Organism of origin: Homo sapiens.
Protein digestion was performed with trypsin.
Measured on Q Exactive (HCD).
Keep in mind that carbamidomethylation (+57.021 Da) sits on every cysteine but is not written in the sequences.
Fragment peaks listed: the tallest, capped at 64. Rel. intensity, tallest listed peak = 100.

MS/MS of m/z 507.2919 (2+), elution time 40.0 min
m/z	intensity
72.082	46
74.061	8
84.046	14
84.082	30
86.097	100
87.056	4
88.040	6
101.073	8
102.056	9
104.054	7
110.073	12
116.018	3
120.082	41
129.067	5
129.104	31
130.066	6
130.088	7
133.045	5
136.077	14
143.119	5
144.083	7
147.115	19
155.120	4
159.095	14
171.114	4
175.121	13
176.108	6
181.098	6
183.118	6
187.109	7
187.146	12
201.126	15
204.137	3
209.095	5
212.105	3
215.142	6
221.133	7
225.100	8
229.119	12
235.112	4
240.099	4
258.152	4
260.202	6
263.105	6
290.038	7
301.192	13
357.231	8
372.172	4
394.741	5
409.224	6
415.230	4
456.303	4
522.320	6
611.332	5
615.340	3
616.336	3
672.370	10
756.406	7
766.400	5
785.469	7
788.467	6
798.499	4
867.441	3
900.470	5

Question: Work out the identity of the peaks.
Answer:
147.12	y(1)
204.14	y(2)
301.19	y(3)
415.23	y(4)
615.34	y(6)
672.37	y(7)
900.47	y(9)
229.12	b(2)
867.44	b(9)
129.10	y(1)-18
130.09	y(1)-17
187.11	y(2)-17
201.13	a(2)
84.08	immonium K-17
86.10	immonium L/I
87.06	immonium N
88.04	immonium D

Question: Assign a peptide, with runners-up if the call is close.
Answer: LDLGSLNPGK
Assignment confidence: 99%

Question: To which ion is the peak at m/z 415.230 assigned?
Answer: m/z 415.230 is labelled y(4), which refers to the last 4 residues (NPGK), charge 1+.